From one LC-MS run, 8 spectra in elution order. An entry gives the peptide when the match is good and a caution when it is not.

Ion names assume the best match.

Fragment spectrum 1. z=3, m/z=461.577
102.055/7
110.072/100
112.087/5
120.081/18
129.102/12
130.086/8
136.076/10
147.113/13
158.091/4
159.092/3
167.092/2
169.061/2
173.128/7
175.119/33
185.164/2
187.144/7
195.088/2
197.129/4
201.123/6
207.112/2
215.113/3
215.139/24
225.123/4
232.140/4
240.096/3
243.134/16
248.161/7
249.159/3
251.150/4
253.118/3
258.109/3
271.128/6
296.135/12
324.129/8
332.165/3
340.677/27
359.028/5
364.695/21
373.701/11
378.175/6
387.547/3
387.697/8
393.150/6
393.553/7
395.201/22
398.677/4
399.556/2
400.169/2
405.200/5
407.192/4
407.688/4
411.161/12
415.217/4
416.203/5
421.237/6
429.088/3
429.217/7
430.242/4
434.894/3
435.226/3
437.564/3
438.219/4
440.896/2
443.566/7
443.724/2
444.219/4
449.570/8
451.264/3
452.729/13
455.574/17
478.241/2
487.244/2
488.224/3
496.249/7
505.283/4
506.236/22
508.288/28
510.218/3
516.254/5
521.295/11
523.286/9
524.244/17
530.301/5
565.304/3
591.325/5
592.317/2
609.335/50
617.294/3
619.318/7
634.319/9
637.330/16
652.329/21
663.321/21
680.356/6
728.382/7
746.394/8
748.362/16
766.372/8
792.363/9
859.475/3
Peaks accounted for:
* 102.06 = a1
* 110.07 = imm. H
* 112.09 = imm. R-NH3
* 136.08 = imm. Y
* 158.09 = y1-NH3
* 167.09 = internal-GH-CO
* 169.06 = b2-H2O
* 173.13 = internal-SL-CO
* 175.12 = y1
* 187.14 = internal-TL-CO
* 195.09 = internal-GH
* 197.13 = internal-TL-H2O
* 201.12 = internal-SL
* 215.11 = y2-NH3
* 215.14 = internal-TL
* 232.14 = y2
* 251.15 = internal-LH
* 296.14 = a3
* 324.13 = b3
* 364.70 = y6-H2O^2
* 373.70 = y6^2
* 378.18 = y3-NH3
* 387.70 = b7^2
* 393.15 = b4-H2O
* 395.20 = y3
* 399.56 = y10^3
* 411.16 = b4
* 421.24 = y7-H2O^2
* 429.22 = b8-H2O^2
* 430.24 = y7^2
* 435.23 = internal-TLYG
* 438.22 = b8^2
* 451.26 = internal-HSLL
* 455.57 = p-H2O^3
* 496.25 = a5
* 506.24 = b5-H2O
* 508.29 = y4
* 521.30 = y9-H2O^2
* 524.24 = b5
* 530.30 = y9^2
* 591.33 = y5-H2O
* 609.34 = y5
* 619.32 = b6-H2O
* 637.33 = b6
* 728.38 = y6-H2O
* 746.39 = y6
* 859.48 = y7
Likeliest peptide: [+27.9949]-TGHSLLHTLYGR - high

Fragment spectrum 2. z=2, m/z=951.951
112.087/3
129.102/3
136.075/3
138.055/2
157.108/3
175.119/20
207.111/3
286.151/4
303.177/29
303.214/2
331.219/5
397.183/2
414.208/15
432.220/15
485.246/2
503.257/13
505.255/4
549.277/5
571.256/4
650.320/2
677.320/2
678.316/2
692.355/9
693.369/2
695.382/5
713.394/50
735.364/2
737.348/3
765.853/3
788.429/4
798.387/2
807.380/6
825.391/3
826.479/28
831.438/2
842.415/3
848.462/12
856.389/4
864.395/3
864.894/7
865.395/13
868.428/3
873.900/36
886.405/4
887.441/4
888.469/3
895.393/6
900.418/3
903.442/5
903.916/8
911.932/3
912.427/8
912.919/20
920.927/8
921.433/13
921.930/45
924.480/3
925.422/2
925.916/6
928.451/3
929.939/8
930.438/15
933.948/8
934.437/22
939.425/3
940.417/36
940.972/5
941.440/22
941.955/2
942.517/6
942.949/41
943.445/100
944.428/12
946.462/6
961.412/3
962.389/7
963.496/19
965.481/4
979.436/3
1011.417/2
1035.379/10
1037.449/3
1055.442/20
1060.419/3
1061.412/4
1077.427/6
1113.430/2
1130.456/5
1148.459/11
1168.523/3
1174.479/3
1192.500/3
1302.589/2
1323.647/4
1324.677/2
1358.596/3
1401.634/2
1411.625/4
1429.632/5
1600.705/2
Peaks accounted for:
* 112.09 = imm. R-NH3
* 136.08 = imm. Y
* 157.11 = y1-H2O
* 175.12 = y1
* 207.11 = a2
* 286.15 = y2-NH3
* 303.18 = y2
* 414.21 = y3-H2O
* 432.22 = y3
* 485.25 = y4-H2O
* 503.26 = y4
* 549.28 = b5
* 678.32 = b6
* 695.38 = y6-H2O
* 713.39 = y6
* 807.38 = b7-H2O
* 825.39 = b7
* 826.48 = y7
* 856.39 = b15-NH3^2
* 864.89 = b15^2
* 865.40 = b15^2 M+1
* 912.43 = a8
* 940.42 = b8
* 942.95 = p-H2O^2
* 943.45 = p-NH3^2
* 946.46 = y8-NH3
* 963.50 = y8
* 1077.43 = b9
Likeliest peptide: AYTGREFDDLPLAEQR, carrying a sodium ion in place of a proton (+21.982 Da) at an undetermined site - high

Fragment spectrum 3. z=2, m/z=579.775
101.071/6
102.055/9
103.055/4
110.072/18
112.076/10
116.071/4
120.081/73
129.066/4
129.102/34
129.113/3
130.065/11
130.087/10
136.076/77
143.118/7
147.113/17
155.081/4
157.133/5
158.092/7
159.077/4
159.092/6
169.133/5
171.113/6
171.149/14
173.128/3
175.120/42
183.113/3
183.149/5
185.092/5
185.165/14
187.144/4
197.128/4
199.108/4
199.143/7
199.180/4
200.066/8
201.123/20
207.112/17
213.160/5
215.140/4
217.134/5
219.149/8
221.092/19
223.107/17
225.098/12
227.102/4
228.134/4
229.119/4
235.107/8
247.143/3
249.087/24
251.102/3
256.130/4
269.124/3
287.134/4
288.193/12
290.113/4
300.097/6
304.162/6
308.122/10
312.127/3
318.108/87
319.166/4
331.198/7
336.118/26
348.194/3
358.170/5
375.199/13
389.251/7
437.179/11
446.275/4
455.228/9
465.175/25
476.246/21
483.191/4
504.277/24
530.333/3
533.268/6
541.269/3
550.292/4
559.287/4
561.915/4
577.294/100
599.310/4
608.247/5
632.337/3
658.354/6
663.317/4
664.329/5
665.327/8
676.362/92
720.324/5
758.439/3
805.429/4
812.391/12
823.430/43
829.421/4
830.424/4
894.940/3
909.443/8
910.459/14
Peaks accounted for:
* 102.06 = imm. E
* 120.08 = imm. F
* 129.11 = imm. R
* 136.08 = imm. Y
* 158.09 = y1-NH3
* 173.13 = internal-VT-CO
* 175.12 = y1
* 183.11 = internal-VT-H2O
* 201.12 = internal-VT
* 207.11 = internal-SF-CO
* 219.15 = internal-FV-CO
* 221.09 = a2
* 223.11 = internal-YS-CO
* 235.11 = internal-SF
* 247.14 = internal-FV
* 249.09 = b2
* 251.10 = internal-YS
* 287.13 = y2-NH3
* 304.16 = y2
* 308.12 = a3
* 318.11 = b3-H2O
* 336.12 = b3
* 348.19 = internal-FVT
* 358.17 = y3-NH3
* 375.20 = y3
* 465.18 = b4-H2O
* 476.25 = y4
* 483.19 = b4
* 559.29 = y5-H2O
* 577.29 = y5
* 658.35 = y6-H2O
* 676.36 = y6
* 823.43 = y7
* 910.46 = y8
Likeliest peptide: [+27.9949]-GYSFVTTAER - high

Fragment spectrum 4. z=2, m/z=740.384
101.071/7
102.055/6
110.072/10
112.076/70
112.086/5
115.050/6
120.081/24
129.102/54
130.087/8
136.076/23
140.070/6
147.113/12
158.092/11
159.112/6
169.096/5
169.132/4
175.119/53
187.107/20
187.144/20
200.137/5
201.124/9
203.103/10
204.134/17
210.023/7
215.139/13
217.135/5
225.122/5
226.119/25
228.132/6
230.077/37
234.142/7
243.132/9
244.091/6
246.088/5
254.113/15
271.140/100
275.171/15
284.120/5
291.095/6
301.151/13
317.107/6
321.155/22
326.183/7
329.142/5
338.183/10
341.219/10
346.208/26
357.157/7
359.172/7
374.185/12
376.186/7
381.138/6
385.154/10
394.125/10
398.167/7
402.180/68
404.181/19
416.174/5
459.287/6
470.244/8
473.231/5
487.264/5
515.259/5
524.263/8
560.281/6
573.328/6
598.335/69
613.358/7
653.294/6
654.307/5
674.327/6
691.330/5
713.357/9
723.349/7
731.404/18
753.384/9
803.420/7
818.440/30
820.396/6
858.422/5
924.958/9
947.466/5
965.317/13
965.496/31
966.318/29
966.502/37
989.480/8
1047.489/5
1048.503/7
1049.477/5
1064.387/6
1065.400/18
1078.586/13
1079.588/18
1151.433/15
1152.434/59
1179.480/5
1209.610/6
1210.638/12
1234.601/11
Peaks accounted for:
* 120.08 = imm. F
* 129.10 = a1
* 130.09 = y1-NH3
* 147.11 = y1
* 187.11 = y2-NH3
* 204.13 = y2
* 254.11 = b2-NH3
* 271.14 = b2
* 275.17 = y3
* 346.21 = y4
* 359.17 = internal-NML
* 374.19 = a3
* 385.15 = b3-NH3
* 402.18 = b3
* 459.29 = y5
* 515.26 = b4
* 573.33 = y6
* 731.40 = y8
* 818.44 = y9
* 965.50 = y10
* 966.50 = y10 M+1
* 1078.59 = y11
Likeliest peptide: K[+27.9949]NMLFSGTNIAAGK - high

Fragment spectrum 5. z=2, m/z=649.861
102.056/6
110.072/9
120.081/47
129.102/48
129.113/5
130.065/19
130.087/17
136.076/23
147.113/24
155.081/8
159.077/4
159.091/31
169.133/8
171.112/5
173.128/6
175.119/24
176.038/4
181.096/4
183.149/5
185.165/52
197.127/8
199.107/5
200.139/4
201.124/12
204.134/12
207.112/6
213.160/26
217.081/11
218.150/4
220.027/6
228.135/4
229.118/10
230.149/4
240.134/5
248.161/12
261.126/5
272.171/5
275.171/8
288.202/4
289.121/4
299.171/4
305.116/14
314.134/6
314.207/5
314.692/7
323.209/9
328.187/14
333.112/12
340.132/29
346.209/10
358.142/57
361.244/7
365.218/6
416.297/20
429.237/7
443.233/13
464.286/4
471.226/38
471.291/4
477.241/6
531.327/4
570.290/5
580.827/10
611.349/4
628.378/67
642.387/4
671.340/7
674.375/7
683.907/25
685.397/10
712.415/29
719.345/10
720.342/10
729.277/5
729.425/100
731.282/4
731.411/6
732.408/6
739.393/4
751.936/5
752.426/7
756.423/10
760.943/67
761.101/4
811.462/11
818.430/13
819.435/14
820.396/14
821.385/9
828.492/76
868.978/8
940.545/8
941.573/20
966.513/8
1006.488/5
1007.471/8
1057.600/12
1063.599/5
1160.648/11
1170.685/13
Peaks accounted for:
* 129.11 = imm. R
* 175.12 = y1
* 314.13 = internal-TPD
* 314.21 = internal-LVT
* 314.69 = y5^2
* 340.13 = b3-H2O
* 358.14 = b3
* 365.22 = y6^2
* 416.30 = y3
* 443.23 = a4
* 471.23 = b4
* 471.29 = y8^2
* 531.33 = y4
* 570.29 = b5
* 611.35 = y5-NH3
* 628.38 = y5
* 671.34 = b6
* 729.43 = y6
* 811.46 = y7-NH3
* 828.49 = y7
* 941.57 = y8
Likeliest peptide: C[+39.9949]TLLVTPDLKR - moderate

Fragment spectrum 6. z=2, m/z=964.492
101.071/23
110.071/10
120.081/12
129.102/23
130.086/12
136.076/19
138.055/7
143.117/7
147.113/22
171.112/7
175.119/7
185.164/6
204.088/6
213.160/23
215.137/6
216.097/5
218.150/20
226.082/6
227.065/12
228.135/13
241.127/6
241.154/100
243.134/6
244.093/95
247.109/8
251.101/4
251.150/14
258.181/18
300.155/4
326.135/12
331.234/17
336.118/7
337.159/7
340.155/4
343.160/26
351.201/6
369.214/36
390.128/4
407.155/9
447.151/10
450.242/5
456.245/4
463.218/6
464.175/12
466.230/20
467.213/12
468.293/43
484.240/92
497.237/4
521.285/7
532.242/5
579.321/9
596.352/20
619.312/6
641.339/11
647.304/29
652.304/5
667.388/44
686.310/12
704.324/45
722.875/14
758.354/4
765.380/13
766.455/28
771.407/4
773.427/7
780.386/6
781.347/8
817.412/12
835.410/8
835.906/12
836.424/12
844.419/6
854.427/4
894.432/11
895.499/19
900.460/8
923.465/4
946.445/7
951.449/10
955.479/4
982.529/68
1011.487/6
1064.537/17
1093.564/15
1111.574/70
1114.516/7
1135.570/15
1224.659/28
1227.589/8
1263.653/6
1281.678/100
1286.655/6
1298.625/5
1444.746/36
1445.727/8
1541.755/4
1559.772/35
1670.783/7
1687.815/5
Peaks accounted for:
* 101.07 = imm. Q
* 110.07 = imm. H
* 129.10 = y1-H2O
* 130.09 = y1-NH3
* 136.08 = imm. Y
* 143.12 = internal-GL-CO
* 147.11 = y1
* 171.11 = internal-GL
* 213.16 = a2
* 215.14 = internal-LE-CO
* 216.10 = internal-QD-CO
* 218.15 = y2
* 228.14 = internal-VQ
* 241.15 = b2
* 243.13 = internal-LE
* 244.09 = internal-QD
* 251.15 = internal-HL
* 300.16 = internal-GLE
* 331.23 = y3
* 336.12 = internal-DYG
* 337.16 = internal-AQH
* 343.16 = internal-VQD
* 351.20 = b3-H2O
* 369.21 = b3
* 407.16 = internal-QDY
* 450.24 = internal-AQHL
* 456.25 = a4
* 463.22 = internal-YGLE
* 464.18 = internal-QDYG
* 466.23 = b4-H2O
* 467.21 = b4-NH3
* 468.29 = y4
* 484.24 = b4
* 579.32 = y5-NH3
* 596.35 = y5
* 619.31 = a5
* 641.34 = y12^2
* 647.30 = b5
* 667.39 = y6
* 686.31 = b6-H2O
* 704.32 = b6
* 722.88 = y13^2
* 766.46 = y7
* 780.39 = y14^2
* 817.41 = b7
* 835.41 = y15-H2O^2
* 835.91 = y15-NH3^2
* 844.42 = y15^2
* 895.50 = y8
* 946.45 = b8
* 955.48 = p-H2O^2
* 982.53 = y9
* 1093.56 = y10-H2O
* 1111.57 = y10
* 1224.66 = y11
* 1281.68 = y12
* 1444.75 = y13
* 1541.76 = y14-H2O
* 1559.77 = y14
* 1687.82 = y15
Likeliest peptide: [+27.9949]-LVQDYGLESEVAQHLAK - moderate

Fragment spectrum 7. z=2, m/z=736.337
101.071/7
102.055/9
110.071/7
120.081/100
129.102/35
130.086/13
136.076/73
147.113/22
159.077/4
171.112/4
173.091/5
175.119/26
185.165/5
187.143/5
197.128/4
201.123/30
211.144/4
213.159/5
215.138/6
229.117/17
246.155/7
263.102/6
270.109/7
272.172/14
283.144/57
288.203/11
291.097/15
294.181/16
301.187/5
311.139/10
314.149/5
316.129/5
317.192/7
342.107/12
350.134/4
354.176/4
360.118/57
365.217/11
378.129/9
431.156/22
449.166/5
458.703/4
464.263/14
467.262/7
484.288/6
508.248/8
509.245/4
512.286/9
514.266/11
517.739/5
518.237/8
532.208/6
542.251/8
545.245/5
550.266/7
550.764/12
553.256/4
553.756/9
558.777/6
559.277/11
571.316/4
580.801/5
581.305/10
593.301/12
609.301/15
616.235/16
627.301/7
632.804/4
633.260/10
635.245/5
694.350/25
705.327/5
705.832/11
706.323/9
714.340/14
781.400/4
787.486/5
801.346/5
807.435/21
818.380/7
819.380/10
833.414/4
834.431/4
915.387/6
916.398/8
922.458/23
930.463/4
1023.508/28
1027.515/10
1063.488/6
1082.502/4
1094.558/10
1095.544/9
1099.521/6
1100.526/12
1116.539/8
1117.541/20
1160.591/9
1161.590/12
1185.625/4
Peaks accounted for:
* 102.06 = imm. E
* 120.08 = imm. F
* 175.12 = y1
* 246.16 = y2
* 263.10 = a2
* 291.10 = b2
* 317.19 = y3
* 350.13 = a3
* 360.12 = b3-H2O
* 378.13 = b3
* 431.16 = b4-H2O
* 449.17 = b4
* 464.26 = y4
* 532.21 = b5-H2O
* 593.30 = y5
* 694.35 = y6
* 807.44 = y7
* 922.46 = y8
* 1023.51 = y9
Likeliest peptide: [+27.9949]-DFSATDLTEFAAR - moderate

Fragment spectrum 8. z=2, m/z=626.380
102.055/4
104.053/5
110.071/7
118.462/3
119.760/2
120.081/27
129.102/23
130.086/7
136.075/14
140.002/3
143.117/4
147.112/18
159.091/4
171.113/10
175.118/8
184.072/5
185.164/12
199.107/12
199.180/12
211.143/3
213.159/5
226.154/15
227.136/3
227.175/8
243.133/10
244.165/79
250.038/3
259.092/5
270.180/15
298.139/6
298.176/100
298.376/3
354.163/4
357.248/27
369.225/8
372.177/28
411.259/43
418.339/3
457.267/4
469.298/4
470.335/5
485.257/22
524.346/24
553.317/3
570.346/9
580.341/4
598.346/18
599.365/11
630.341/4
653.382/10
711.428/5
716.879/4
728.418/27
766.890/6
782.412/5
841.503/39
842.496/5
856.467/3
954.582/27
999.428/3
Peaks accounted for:
* 102.06 = imm. E
* 129.10 = y1-H2O
* 130.09 = y1-NH3
* 147.11 = y1
* 171.11 = a2
* 185.16 = internal-IV-CO
* 199.11 = b2
* 199.18 = internal-LL-CO
* 211.14 = internal-LP
* 213.16 = internal-IV
* 226.15 = y2-H2O
* 227.14 = y2-NH3
* 227.18 = internal-LL
* 243.13 = internal-LE
* 244.17 = y2
* 259.09 = internal-EE
* 270.18 = a3
* 298.18 = b3
* 354.16 = internal-LEE-H2O
* 357.25 = y3
* 372.18 = internal-LEE
* 411.26 = b4
* 470.34 = y4
* 485.26 = internal-LLEE
* 524.35 = b5
* 653.38 = b6
* 728.42 = y6
* 841.50 = y7
* 954.58 = y8
Likeliest peptide: [+27.9949]-GIVLLEELLPK - high

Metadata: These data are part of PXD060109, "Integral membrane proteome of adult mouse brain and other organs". Sample species: Mus musculus. Conditions of this sample: genotype: wild type; material: skeletal muscle; extract: integral membrane fraction (carbonate-extracted); time: adult. The peptides result from digestion with trypsin.